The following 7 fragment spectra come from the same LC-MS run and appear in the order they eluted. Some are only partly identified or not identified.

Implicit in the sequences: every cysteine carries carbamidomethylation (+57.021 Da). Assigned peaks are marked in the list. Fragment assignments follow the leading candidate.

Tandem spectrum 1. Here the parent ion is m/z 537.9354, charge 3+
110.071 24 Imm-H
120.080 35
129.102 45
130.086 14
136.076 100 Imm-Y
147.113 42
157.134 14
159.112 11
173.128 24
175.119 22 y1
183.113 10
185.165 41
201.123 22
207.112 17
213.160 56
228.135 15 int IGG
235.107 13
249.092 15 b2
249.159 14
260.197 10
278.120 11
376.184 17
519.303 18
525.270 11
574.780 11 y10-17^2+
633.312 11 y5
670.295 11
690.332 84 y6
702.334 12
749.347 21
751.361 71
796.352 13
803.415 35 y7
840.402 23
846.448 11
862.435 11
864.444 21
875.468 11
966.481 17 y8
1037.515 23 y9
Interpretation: M[Oxidation]TVVQAYIGGTHYR (secure)
PTMs: oxidation on M1
Monoisotopic mass: 1610.7875 Da
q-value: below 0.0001
Measured neutral mass: 1610.784 Da

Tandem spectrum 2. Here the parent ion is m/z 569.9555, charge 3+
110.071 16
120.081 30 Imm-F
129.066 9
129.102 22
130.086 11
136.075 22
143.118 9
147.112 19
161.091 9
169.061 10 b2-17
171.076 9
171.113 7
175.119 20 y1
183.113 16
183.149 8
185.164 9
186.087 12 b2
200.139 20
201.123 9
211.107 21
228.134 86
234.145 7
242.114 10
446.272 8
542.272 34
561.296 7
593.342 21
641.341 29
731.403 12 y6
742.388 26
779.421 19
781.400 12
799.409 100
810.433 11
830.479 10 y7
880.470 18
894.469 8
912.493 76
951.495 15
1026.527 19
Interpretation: GQFSTDELVAEVEKR (favoured)
Measured neutral mass: 1706.845 Da
Another precursor seems to contribute: LNLGTVGFYR (2+), giving b2 at 228.134, y4 at 542.272, y5 at 641.341, y6 at 742.388, y7 at 799.409, y8 at 912.493

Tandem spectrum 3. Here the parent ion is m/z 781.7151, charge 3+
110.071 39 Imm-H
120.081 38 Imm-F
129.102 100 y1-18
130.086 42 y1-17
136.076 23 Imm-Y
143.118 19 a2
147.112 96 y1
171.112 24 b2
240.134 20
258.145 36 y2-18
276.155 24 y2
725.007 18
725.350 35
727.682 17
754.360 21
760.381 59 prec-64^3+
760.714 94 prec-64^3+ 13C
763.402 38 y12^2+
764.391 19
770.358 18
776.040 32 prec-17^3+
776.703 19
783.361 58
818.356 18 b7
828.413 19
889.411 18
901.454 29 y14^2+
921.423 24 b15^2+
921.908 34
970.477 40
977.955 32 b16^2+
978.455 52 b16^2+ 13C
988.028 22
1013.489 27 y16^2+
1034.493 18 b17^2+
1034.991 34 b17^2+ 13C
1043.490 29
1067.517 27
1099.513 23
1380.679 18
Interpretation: VAM[Oxidation]SHFEPSEYIRYDLLEK (probable)
PTMs: oxidation on M3
Monoisotopic mass: 2342.1253 Da
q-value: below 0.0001
Measured neutral mass: 2342.123 Da

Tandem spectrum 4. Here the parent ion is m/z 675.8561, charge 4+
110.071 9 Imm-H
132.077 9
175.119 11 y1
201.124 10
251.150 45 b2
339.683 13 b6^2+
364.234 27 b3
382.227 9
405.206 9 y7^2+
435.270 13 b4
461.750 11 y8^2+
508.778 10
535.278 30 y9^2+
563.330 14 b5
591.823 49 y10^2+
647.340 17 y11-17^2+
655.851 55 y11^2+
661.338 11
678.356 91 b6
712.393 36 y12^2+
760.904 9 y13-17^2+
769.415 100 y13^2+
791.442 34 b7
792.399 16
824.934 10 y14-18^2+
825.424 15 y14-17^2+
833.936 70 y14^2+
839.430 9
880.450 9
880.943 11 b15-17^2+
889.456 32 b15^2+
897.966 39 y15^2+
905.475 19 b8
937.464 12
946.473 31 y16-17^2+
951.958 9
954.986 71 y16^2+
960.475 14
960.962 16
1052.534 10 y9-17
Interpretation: LHIAQDINQENLQLFLGSYNGRR at M+1 (probable)
PTMs: none
Monoisotopic mass: 2698.3939 Da
Measured neutral mass: 2699.395 Da (M+1 peak)

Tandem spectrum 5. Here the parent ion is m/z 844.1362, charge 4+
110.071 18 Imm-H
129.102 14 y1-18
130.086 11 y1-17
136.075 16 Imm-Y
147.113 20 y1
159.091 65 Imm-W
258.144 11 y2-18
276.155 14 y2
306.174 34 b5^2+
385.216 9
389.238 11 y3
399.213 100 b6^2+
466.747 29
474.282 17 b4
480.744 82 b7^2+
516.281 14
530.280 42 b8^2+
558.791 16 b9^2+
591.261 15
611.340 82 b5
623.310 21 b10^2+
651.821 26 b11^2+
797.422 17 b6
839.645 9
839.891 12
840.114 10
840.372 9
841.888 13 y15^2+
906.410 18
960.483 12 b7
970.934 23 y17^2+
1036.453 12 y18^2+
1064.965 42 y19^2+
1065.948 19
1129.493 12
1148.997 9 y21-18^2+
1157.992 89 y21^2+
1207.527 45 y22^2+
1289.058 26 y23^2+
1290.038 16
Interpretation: RAFVHWYVGEGMEEGEFSEAREDMAALEK (secure)
PTMs: none
Monoisotopic mass: 3372.5180 Da
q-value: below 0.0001
Measured neutral mass: 3372.516 Da

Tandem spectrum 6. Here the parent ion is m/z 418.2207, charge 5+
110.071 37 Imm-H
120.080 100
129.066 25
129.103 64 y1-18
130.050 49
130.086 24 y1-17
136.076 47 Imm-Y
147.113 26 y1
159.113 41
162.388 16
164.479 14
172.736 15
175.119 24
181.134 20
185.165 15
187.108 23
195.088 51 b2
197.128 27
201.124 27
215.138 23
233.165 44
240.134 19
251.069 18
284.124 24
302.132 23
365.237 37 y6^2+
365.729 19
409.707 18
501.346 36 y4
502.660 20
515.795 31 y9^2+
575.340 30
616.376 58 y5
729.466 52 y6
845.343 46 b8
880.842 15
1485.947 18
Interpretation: GHYTEGAELVDSVLDVVRK (probable)
PTMs: none
Monoisotopic mass: 2086.0695 Da
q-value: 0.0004
Measured neutral mass: 2086.067 Da

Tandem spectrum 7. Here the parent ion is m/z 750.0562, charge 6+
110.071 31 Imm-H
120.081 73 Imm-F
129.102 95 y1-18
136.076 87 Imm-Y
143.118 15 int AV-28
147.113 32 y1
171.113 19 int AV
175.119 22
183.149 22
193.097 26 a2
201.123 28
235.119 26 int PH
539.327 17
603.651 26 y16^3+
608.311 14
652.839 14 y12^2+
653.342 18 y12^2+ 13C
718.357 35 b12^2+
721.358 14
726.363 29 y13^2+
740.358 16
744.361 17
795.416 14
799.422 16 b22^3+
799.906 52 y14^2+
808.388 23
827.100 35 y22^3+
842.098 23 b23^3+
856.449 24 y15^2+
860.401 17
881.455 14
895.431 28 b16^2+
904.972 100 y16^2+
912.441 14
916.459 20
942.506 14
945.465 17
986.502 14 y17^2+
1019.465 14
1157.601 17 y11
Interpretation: GYPHWPARIDELPEGAVKPPANKYPIFFFGTHETAFLGPK (probable)
PTMs: none
Monoisotopic mass: 4494.2953 Da
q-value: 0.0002
Measured neutral mass: 4494.294 Da

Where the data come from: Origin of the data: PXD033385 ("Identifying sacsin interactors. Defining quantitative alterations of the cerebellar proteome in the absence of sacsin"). Species listed for the study: Homo sapiens and Mus musculus. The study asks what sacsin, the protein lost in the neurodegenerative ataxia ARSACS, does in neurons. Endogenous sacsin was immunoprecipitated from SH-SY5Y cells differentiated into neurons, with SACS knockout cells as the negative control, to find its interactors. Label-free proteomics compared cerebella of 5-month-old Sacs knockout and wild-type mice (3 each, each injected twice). Conditions of this sample: strain: C57BL/6; material: cerebellum; genotype: Sacs knockout; extract: whole tissue lysate (8 M urea); method: Orbitrap Exploris 480. Digestion: trypsin. Fragment ions were generated by HCD.